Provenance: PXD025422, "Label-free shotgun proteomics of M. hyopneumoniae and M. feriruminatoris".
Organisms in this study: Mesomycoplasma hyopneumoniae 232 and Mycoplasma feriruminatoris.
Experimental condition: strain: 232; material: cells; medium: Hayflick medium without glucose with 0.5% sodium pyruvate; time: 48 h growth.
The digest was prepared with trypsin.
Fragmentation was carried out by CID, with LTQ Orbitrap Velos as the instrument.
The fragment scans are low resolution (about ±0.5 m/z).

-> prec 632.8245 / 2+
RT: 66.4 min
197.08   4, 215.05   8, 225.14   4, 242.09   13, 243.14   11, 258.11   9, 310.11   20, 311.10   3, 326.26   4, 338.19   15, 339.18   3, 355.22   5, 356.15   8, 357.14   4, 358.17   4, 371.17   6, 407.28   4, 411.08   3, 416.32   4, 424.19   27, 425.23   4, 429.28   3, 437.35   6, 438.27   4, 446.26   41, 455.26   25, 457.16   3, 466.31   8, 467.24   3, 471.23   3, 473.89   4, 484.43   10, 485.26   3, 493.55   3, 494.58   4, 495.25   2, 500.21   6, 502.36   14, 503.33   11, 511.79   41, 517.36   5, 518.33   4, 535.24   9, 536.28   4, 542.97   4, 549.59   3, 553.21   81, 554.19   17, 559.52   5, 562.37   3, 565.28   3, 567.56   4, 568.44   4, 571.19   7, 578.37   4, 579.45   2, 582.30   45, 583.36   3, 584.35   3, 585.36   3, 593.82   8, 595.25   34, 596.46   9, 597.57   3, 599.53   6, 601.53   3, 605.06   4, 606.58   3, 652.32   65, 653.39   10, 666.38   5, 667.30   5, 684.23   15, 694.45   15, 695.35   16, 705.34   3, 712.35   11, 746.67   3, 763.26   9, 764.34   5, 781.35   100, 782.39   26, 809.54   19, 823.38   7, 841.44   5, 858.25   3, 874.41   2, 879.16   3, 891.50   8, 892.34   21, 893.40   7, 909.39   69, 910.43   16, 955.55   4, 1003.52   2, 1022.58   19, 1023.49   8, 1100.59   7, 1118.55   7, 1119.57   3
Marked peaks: 310.11 -> y2; 424.19 -> y3; 553.21 -> y4; 652.32 -> y5; 781.35 -> y6; 909.39 -> y7; 455.26 -> y7(2+); 1022.58 -> y8; 511.79 -> y8(2+); 243.14 -> b2; 356.15 -> b3; 712.35 -> b6; 841.44 -> b7; 955.55 -> b8; 535.24 -> y4-H2O; 763.26 -> y6-H2O; 891.50 -> y7-H2O; 892.34 -> y7-NH3; 446.26 -> y7-H2O(2+); 225.14 -> b2-H2O; 338.19 -> b3-H2O; 466.31 -> b4-H2O; 595.25 -> b5-H2O; 694.45 -> b6-H2O; 695.35 -> b6-NH3; 823.38 -> b7-H2O; 1100.59 -> b9-H2O; 215.05 -> a2; 425.23 -> y3 M+1; 554.19 -> y4 M+1; 653.39 -> y5 M+1; 782.39 -> y6 M+1; 893.40 -> y7-NH3 M+1; 910.43 -> y7 M+1; 1023.49 -> y8 M+1
Leading candidate: ELIQEVENYK - very strong
Elemental formula: C56H89N13O20 | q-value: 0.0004 | Protein match: Uncharacterized protein (mhp496, Q600F9) | Taxon: Mesomycoplasma hyopneumoniae | Stretches of unproven order: E1-L2, Y9-K10